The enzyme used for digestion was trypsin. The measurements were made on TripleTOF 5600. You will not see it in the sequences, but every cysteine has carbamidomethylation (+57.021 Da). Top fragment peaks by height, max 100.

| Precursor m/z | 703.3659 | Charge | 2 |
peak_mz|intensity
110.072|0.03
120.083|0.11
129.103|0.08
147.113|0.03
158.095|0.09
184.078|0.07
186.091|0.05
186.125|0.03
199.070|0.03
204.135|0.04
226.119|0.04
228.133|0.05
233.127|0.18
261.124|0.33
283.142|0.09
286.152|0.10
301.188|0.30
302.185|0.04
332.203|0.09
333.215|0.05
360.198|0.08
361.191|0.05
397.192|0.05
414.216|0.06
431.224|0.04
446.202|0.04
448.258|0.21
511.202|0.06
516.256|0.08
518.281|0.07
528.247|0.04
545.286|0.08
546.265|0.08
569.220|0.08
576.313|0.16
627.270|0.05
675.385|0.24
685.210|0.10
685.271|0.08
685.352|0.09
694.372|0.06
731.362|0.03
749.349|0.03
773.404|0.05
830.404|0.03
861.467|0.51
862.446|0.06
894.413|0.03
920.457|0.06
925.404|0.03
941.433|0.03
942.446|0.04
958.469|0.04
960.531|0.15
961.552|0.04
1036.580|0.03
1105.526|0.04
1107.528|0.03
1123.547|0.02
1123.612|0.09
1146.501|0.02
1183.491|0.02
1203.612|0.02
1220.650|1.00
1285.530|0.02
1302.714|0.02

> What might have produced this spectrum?
NAPYVWVQFPGK, 0.99

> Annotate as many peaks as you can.
y10 at 1220.65, y7 at 861.47, int PY at 261.12, y3 at 301.19, y6 at 675.39, y4 at 448.26, int PY-CO at 233.13, y5 at 576.31, y8 at 960.53, imm(F) at 120.08, y9 at 1123.61, b3 at 283.14, a2 at 158.10, y1-H2O at 129.10, precursor-H2O^2+ at 694.37, int WVQ at 414.22, int VQ at 228.13, int PYVWVQ at 773.40, y2 at 204.14, b5-NH3 at 528.25, b9 at 1105.53, y4-NH3 at 431.22, b4 at 446.20, b8 at 958.47, y2-H2O at 186.13, b6 at 731.36, y1 at 147.11, b7 at 830.40, y10-NH3 at 1203.61

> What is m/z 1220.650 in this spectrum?
m/z 1220.650 represents y10, namely the last 10 residues (PYVWVQFPGK), charge 1+.

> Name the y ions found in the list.
y1, y2, y3, y4, y5, y6, y7, y8, y9 and y10.

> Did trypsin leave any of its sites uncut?
Zero missed sites.

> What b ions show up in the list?
b3, b4, b6, b7, b8 and b9.